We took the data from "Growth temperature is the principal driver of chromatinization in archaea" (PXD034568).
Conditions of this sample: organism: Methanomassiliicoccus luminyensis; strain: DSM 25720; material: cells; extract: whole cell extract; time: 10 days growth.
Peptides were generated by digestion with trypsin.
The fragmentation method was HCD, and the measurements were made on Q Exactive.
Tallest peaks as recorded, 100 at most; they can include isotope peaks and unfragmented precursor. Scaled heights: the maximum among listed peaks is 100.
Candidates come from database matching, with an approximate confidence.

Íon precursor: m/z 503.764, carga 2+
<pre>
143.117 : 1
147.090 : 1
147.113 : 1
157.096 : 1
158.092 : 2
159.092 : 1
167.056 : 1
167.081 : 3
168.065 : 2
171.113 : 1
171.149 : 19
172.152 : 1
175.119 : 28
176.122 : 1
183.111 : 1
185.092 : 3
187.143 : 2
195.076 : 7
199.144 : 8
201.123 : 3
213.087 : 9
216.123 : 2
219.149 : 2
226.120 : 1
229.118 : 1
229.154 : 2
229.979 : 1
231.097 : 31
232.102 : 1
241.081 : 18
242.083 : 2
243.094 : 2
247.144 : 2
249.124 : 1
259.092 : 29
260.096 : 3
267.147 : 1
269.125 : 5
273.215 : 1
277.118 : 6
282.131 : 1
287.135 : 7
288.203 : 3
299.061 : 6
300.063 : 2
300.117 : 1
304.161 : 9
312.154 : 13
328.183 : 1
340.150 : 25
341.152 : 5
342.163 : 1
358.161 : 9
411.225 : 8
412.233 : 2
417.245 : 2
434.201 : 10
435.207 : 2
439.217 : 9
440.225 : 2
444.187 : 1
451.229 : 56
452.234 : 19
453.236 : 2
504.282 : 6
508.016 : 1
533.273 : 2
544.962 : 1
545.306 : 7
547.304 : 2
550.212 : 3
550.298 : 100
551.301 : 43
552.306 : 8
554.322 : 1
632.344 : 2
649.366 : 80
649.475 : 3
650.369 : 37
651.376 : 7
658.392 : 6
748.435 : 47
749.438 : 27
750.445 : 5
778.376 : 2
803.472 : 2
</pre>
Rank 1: EEVVVFER
Confidence: 0.99
Close rivals: -
Mods: none
Elemental formula: C45H71N11O15
Theoretical neutral mass: 1005.5131 Da
Explained intensity: 84%
Cleavages seen: 6 of 7
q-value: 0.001
Protein: LonB like ATP-ase no protease domain protein (MMINT_11660, R9TAR8)
Location: 201-208
Measured neutral mass: 1005.513 Da
Assignments: y1-NH3 (158.092); int. VV-CO (171.149); int. VV-CO isotope (172.152); y1 (175.119); y1 isotope (176.122); int. VV (199.144); int. EV-CO (201.123); int. VF-CO (219.149); int. EV (229.118); a2 (231.097); a2 isotope (232.102); b2-H2O (241.081); b2-H2O isotope (242.083); int. VF (247.144); int. FE-CO (249.124); b2 (259.092); b2 isotope (260.096); int. FE (277.118); y2-NH3 (287.135); y2 (304.161); b3-H2O (340.150); b3-H2O isotope (341.152); b3 (358.161); y3-NH3 (434.201); y3-NH3 isotope (435.207); b4-H2O (439.217); y3 (451.229); y3 isotope (452.234); y3 2nd isotope (453.236); y4-NH3 (533.273); y4 (550.298); y4 isotope (551.301); y4 2nd isotope (552.306); y5-NH3 (632.344); y5 (649.366); y5 isotope (650.369); y5 2nd isotope (651.376); y6 (748.435); y6 isotope (749.438); y6 2nd isotope (750.445)